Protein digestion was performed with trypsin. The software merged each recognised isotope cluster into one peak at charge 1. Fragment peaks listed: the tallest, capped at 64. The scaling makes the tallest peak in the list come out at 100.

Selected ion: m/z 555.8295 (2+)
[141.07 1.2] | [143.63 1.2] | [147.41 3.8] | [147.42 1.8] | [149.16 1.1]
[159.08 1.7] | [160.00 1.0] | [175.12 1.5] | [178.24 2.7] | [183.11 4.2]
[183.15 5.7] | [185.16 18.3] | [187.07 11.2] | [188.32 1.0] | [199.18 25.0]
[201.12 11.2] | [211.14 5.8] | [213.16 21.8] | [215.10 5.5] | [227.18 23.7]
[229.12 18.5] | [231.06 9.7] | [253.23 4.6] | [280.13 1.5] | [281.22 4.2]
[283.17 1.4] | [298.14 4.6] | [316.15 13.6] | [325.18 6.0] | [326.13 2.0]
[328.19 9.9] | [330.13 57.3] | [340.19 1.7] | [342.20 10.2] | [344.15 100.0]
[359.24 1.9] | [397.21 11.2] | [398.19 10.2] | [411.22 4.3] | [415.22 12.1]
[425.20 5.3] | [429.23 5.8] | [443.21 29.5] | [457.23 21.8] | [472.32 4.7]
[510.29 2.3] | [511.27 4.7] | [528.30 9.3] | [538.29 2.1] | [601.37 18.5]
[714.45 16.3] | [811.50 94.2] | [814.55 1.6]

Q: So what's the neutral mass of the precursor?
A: That works out to 1109.644 Da: (m/z − 1.00728) × 2.

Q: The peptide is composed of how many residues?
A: 10 amino acid residues.

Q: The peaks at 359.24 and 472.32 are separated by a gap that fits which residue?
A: Here the gap is 113.08, a match for leucine or isoleucine (L/I) with its residue mass of 113.08.

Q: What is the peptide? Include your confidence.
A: GELPLELALR
Conf.: 99%

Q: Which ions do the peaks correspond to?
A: 811.50 y7; 601.37 y5; 714.45 y6; 397.21 b4; 187.07 b2; 472.32 y4; 510.29 b5; 359.24 y3; 340.19 ELP internal; 159.08 a2; 175.12 y1